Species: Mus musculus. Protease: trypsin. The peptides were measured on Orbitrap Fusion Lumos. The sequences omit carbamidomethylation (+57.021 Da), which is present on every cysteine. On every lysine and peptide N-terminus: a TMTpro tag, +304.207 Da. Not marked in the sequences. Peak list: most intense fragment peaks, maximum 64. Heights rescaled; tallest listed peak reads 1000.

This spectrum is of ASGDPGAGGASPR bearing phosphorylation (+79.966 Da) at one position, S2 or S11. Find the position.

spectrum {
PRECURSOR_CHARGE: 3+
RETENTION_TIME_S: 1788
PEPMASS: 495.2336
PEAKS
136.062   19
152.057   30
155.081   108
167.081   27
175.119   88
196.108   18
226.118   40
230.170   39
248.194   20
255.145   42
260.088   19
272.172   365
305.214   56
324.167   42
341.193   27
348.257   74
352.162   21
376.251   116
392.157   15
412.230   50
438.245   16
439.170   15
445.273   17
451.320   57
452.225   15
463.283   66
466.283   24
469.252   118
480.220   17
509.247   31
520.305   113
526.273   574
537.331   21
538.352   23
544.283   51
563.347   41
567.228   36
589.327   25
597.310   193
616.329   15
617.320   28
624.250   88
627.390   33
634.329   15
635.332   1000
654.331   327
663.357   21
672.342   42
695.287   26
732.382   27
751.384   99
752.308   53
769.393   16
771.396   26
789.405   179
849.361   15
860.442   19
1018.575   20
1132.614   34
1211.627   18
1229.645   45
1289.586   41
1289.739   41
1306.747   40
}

The site is S11, and the peptide is written ASGDPGAGGAS[Phospho]PR. The modification must be on S11, not on S2, to fit b3 at 520.305, b4 at 635.332 and b6 at 789.405.

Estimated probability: 99%
Assigned peaks: y1 at 175.119, y2 at 272.172, y3 at 439.170, y5 at 567.228, y6 at 624.250, y7 at 695.287, y8 at 752.308, y9 at 849.361, b1 at 376.251, b2 at 463.283, b3 at 520.305, b4 at 635.332, b5 at 732.382, b6 at 789.405, b7 at 860.442, y2-NH3 at 255.145, y3-H3PO4 at 341.193, y4-H3PO4 at 412.230, y5-H3PO4 at 469.252, y6-H3PO4 at 526.273, y7-H3PO4 at 597.310, y8-H3PO4 at 654.331, y9-H3PO4 at 751.384, b2-H2O at 445.273, b4-H2O at 617.320, b6-H2O at 771.396, a1 at 348.257, int. PG at 155.081, int. PGA at 226.118, int. SGD at 260.088, tag ion at 305.214